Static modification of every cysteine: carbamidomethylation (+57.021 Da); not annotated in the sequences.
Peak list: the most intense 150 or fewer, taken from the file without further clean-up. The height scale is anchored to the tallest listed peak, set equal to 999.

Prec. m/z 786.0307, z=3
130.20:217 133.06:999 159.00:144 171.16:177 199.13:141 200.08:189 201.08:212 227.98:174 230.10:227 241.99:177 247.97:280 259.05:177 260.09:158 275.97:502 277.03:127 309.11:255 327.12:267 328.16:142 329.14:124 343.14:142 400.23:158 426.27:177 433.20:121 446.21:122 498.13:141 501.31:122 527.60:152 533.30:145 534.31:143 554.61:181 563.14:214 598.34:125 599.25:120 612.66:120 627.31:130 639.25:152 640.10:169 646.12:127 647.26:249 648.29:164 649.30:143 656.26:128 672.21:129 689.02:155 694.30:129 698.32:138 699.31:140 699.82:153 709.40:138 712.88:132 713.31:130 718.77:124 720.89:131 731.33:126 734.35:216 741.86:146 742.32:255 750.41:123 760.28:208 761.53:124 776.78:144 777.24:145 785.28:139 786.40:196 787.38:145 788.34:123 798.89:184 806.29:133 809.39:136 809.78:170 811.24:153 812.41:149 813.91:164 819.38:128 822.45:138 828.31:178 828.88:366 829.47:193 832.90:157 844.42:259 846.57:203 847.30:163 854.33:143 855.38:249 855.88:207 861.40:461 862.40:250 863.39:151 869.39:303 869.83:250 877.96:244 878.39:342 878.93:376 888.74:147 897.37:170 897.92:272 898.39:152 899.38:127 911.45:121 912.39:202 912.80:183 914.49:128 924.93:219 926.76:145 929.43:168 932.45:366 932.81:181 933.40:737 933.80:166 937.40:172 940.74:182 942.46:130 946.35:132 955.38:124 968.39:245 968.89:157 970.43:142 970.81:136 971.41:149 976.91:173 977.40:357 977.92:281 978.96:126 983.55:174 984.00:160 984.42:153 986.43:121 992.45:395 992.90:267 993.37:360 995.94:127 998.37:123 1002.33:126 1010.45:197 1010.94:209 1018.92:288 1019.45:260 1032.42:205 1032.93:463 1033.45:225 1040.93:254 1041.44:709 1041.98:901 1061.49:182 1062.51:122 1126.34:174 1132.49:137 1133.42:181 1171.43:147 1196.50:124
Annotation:
247.97 a2
275.97 b2
533.30 y4
563.14 b10(2+)
612.66 b11(2+)
647.26 y5
712.88 b13(2+)
760.28 y6
798.89 b15(2+)
828.88 y15(2+)
855.38 b16(2+)
861.40 y7
862.40 y7 M+1
878.39 y16(2+)
912.39 b17(2+)
932.45 y8
992.45 y18(2+) or b18(2+)
1041.44 y19(2+)
1061.49 y9
1062.51 y9 M+1
1132.49 y10
Proposed peptide: DCPTQVSVEAVAEATINCLLK and a calcium ion in place of two protons (+37.947 Da), position not fixed by the fragments
Confidence in the match: 0.90
Protein: Probable fructose-bisphosphate aldolase class 1 (Tery_1687, Q114W6)
Protein positions: 230-250
Taxon: Trichodesmium erythraeum
Observed mass: 2355.070 Da

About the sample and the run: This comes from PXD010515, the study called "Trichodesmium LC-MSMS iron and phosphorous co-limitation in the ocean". The sample material stems from Trichodesmium erythraeum IMS101. Experimental condition: strain: IMS101. Digestion protease: trypsin. The data come from Orbitrap Fusion. Fragments were measured at unit resolution, so match them within 0.5 m/z.